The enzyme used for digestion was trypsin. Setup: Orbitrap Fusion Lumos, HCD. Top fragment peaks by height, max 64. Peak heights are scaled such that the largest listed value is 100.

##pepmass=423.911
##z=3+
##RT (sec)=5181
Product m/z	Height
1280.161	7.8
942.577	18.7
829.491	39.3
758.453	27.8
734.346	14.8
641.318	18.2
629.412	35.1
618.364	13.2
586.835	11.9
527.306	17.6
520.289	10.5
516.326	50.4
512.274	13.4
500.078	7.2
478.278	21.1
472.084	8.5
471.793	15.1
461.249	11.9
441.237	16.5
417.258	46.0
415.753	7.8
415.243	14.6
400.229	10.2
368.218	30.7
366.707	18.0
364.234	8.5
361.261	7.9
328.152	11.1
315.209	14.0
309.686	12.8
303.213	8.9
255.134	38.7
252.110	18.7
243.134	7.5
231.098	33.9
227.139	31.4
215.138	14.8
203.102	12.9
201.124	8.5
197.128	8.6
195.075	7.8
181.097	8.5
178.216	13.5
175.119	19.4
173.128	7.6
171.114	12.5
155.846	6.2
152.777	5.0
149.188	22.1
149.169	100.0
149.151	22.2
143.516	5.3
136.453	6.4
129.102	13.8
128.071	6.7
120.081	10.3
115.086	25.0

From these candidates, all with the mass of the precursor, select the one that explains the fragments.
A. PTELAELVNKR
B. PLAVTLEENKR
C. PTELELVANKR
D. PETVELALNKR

A fits best.

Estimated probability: 0.99
Fragment ions:
a2 171.114
y1 175.119
b2-H2O 181.097
TE-CO internal 203.102
EL-CO internal 215.138
TE internal 231.098
EL internal 243.134
y2 303.213
y5(2+) 315.209
b3 328.152
y3-NH3 400.229
y3 417.258
b4 441.237
y8(2+) 471.793
b5 512.274
y4 516.326
y9-H2O(2+) 527.306
y10(2+) 586.835
y5 629.412
b6 641.318
y6 758.453
y7 829.491
y8 942.577